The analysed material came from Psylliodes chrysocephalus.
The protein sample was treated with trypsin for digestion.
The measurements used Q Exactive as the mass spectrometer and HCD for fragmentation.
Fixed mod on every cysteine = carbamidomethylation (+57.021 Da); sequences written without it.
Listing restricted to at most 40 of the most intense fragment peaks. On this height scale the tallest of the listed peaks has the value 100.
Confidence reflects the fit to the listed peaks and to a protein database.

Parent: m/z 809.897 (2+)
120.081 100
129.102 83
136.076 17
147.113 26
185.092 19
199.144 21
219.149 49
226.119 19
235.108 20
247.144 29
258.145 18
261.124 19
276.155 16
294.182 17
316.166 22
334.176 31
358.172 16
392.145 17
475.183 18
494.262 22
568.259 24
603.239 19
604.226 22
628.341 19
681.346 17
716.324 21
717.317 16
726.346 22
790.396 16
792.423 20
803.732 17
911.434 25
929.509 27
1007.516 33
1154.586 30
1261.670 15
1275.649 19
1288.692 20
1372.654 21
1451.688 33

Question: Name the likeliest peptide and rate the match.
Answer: VFSMFSQAQVAEFK
Match confidence: confident
Competing matches: none

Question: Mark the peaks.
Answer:
120.081 → F immonium
129.102 → y1-H2O
147.113 → y1
219.149 → a2
247.144 → b2
294.182 → y2
316.166 → b3-H2O
334.176 → b3
494.262 → y4
792.423 → y7
1007.516 → y9
1154.586 → y10
1372.654 → y12

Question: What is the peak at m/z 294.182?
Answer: The identity of the m/z 294.182 peak is y2: the last 2 residues (FK), charge 1+.